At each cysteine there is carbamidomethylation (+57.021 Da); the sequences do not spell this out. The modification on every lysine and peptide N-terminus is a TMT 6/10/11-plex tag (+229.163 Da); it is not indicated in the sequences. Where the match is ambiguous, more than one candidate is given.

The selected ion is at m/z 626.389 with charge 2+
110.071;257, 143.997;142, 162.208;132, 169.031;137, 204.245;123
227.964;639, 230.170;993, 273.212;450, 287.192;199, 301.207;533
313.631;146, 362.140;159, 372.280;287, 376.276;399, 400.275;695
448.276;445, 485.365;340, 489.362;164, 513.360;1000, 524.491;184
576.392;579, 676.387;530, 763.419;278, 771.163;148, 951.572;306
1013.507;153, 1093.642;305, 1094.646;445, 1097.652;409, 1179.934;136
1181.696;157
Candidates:
  AFLDSLK [confident]
PTMs: only the fixed ones
Intensity explained: 43%
Bonds covered: 5 of 6
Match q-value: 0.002
Observed mass: 1250.763 Da
Order not fixed by the main ion series: L3-D4
Peaks accounted for: intact tag at 230.170, a1 at 273.212, b1 at 301.207, y1 at 376.276, b2 at 448.276, y2 at 489.362, y3 at 576.392, b4 at 676.387, b5 at 763.419, y6 at 951.572

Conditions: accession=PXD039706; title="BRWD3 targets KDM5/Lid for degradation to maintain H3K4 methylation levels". The sample is from Drosophila melanogaster. Sample details: material: embryos; time: 18-24 h after egg laying; extract: anti-HA immunoprecipitation; mixed conditions: BRWD3-HA IP and Oregon-R control IP, 3 replicates each. Protein digestion was performed with trypsin. Instrument = Orbitrap Fusion; fragmentation = HCD.